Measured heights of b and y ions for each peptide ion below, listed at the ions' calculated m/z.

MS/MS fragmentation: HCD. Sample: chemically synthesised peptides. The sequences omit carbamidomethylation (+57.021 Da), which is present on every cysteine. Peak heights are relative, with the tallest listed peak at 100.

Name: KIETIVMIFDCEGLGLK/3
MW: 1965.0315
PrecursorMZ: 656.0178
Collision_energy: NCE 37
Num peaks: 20
147.113 35 y1
242.186 6 b2
260.197 13 y2
317.218 66 y3
371.229 13 b3
388.702 5 y7^2
430.302 22 y4
472.277 13 b4
487.324 64 y5
538.315 2 b9^2
585.361 52 b5
616.366 29 y6
684.429 100 b6
776.397 69 y7
815.470 84 b7
891.424 98 y8
928.554 16 b8
1038.492 95 y9
1151.577 18 y10
1282.617 7 y11

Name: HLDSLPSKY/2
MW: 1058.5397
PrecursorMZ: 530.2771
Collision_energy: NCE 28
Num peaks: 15
182.081 12 y1
251.150 62 b2
310.176 29 y2
366.177 17 b3
397.208 8 y3
439.740 8 b8^2
453.209 17 b4
494.261 54 y4
566.293 100 b5
663.346 12 b6
694.377 12 y6
750.378 62 b7
809.404 54 y7
878.473 8 b8
922.488 29 y8

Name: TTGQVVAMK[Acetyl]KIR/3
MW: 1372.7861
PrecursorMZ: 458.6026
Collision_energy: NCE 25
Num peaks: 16
203.103 16 b2
288.203 2 y2
359.226 2 y5^2
388.183 1 b4
394.744 6 y6^2
416.298 3 y3
444.278 11 y7^2
487.251 1 b5
493.813 16 y8^2
557.842 7 y9^2
586.353 100 y10^2
636.876 23 y11^2
717.444 5 y5
788.481 14 y6
887.549 9 y7
986.618 4 y8

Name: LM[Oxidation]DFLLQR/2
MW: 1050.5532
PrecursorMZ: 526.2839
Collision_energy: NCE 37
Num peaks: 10
175.119 25 y1
261.127 8 b2
303.178 17 y2
376.154 8 b3
416.262 34 y3
523.222 2 b4
529.346 38 y4
676.414 61 y5
791.441 100 y6
938.476 8 y7

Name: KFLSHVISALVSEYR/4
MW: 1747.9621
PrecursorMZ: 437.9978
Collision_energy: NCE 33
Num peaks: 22
175.119 20 y1
205.120 13 b5^3
277.632 6 y4^2
307.176 7 b5^2
327.166 2 y5^2
338.182 56 y2
356.711 10 b6^2
413.253 14 b7^2
456.769 16 b8^2
467.225 18 y3
492.287 32 b9^2
548.829 8 b10^2
554.257 100 y4
613.346 12 b5
637.349 1 y11^2
653.325 16 y5
712.414 8 b6
766.409 2 y6
825.498 2 b7
912.530 1 b8
983.567 10 b9
1096.651 1 b10